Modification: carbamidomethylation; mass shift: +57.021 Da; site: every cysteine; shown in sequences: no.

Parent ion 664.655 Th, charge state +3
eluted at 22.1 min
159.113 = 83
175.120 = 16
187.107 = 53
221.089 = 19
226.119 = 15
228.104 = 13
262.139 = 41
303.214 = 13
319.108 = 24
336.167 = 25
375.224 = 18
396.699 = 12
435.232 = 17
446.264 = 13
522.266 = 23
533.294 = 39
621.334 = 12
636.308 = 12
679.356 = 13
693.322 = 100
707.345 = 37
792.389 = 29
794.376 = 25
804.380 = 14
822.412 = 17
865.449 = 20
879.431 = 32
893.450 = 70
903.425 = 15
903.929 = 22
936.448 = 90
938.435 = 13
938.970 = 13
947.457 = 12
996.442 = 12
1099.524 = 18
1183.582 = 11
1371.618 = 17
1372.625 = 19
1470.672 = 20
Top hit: VSPTHVGSGAYGSVCSAIDK
Probability correct: 0.99
Modified residues: only the fixed ones
Chemical formula: C84H134N24O30S
Theoretical neutral mass: 1990.9418 Da
Intensity explained: 80%
Bond coverage: 14 of 19
Organism: Homo sapiens
Neutral mass: 1990.943 Da
Termini: one end was not made by the enzyme
Identified fragments: 262.139: y2 +DK; 375.224: y3 +I; 446.264: y4 +A; 533.294: y5 +S; 693.322: y6 +C; 792.389: y7 +V; 396.699: y7²⁺; 879.431: y8 +S; 936.448: y9 +G; 1099.524: y10 +Y; 1371.618: y14; 1470.672: y15 +V; 804.380: y16²⁺ +H; 903.425: y18²⁺ +PT; 187.107: b2 +VS; 522.266: b5 +PTH; 621.334: b6 +V; 822.412: b9 +GSG; 893.450: b10 +A; 938.435: y19-NH3²⁺; 159.113: a2; 865.449: a10; 319.108: internal CSA; 336.167: internal PTH; 435.232: internal PTHV; 903.929: y18²⁺+i; 1372.625: y14+i

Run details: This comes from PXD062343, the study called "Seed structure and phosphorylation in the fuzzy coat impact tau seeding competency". In terms of species, the sample is from Homo sapiens. The study asks how tau filament core structure and phosphorylation of the disordered fuzzy coat affect tau seeding in primary neurons and mice. For the proteomics part, tau was phosphorylated in vitro with single kinases (CK1 delta, GSK3 beta, SAPK4) or a combination of all three. Excised gel bands were analysed by LC-MS/MS to map phosphorylation sites against untreated tau, with one run per treatment. The digesting enzyme was trypsin. Setup: Orbitrap Exploris 480, HCD.